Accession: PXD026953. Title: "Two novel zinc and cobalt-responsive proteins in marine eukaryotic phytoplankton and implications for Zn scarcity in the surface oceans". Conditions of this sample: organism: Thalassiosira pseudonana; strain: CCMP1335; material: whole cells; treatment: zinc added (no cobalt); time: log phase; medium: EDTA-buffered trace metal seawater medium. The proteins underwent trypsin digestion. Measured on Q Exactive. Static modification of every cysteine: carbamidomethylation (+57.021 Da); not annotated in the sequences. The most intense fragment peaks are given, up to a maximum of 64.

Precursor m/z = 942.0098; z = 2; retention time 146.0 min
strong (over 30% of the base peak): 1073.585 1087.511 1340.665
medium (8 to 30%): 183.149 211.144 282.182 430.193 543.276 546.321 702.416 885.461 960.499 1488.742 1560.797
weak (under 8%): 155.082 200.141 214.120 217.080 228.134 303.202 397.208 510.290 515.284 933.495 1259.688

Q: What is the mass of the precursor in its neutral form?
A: 1882.005 Da = 2 × (m/z − 1.00728).

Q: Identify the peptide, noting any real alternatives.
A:
- IPIADNSVIEEGVGSVGVK	99%

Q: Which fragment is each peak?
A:
ion	m/z
y3+ +GVK	303.20
y6+ +GSV	546.32
y8+ +GV	702.42
y10+ +EE	960.50
y11+ +I	1073.59
y13+ +SV	1259.69
y15+ +DN	1488.74
y18++ +PIA	885.46
b2+ +IP	211.14
b5+ +IAD	510.29
a2+	183.15
precursor-NH3++	933.50
GVG internal	214.12
PIA internal	282.18
PIAD internal	397.21

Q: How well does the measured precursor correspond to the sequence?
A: +0.2 ppm, based on a calculated m/z of 942.0097.

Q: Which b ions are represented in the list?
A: b2 and b5.

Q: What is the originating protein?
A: RL7, ribosomal protein 7 (RL7, B8BV47, Thalassiosira pseudonana), residues 158 to 176.

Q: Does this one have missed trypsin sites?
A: No, none.